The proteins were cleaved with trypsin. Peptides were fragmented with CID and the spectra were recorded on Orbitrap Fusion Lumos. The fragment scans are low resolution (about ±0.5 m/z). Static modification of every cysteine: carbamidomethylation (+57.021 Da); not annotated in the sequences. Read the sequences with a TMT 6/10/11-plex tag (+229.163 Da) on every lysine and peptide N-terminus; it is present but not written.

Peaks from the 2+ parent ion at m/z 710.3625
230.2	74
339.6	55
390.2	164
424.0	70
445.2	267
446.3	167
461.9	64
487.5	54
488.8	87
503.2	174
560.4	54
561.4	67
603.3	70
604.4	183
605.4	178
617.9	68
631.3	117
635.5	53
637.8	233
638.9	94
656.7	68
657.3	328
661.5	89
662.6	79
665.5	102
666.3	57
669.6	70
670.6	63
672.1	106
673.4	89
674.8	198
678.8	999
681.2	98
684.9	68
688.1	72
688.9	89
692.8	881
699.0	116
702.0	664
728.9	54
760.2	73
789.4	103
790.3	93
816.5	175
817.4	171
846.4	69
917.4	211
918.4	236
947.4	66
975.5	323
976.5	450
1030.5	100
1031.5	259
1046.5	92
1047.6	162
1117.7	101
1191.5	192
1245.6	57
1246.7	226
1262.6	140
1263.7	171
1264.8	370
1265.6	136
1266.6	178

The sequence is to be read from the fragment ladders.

From precursor m/z 710.3625 and charge 2+, the neutral mass comes to 1418.710 Da.

In the y series, reading runs from the C-terminus and begins at water plus a proton (19.018):
y 445.2: +426.2 = residues left unassigned
y 631.3: +186.1 = possibly W, or A + D, or E + G, or S + V (order not shown)
y 816.5: +185.2 = possibly A + N, or G + Q (order not shown)
y 917.4: +100.9 = T
y 1030.5: +113.1 = L/I
Gap from the last y ion to MH+: 389.2 = C(+57.02) with the terminal +229.16

b ions: N-terminus first, starting mass one proton (1.007):
b1 390.2: +389.2 = C(+57.02) with the terminal +229.16
b2 503.2: +113.0 = L/I
b3 604.4: +101.2 = T
b4 661.5: +57.1 = G
b5 789.4: +127.9 = Q
b6 846.4: +57.0 = G
b7 975.5: +129.1 = E
b8 1046.5: +71.0 = A
b10 1245.6: +199.1 = possibly A + Q (order not shown)
MH+ - H2O - last b ion: 156.1 = R

Combined: CLTGQGEA<gap 199.1>R. These steps give only the mass of each gap. L = Leu or Ile.

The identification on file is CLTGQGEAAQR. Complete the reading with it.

- AQ: calculated 199.096, observed 199.1
Total: 1418.714 Da calculated, 1418.710 Da from the precursor.

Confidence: 99%
Fragment annotation: 390.2 b_1; 445.2 y_4; 503.2 b_2; 604.4 b_3; 631.3 y_6; 661.5 b_4; 789.4 b_5; 816.5 y_8; 846.4 b_6; 917.4 y_9; 947.4 a_7; 975.5 b_7; 1030.5 y_10; 1046.5 b_8; 1245.6 b_10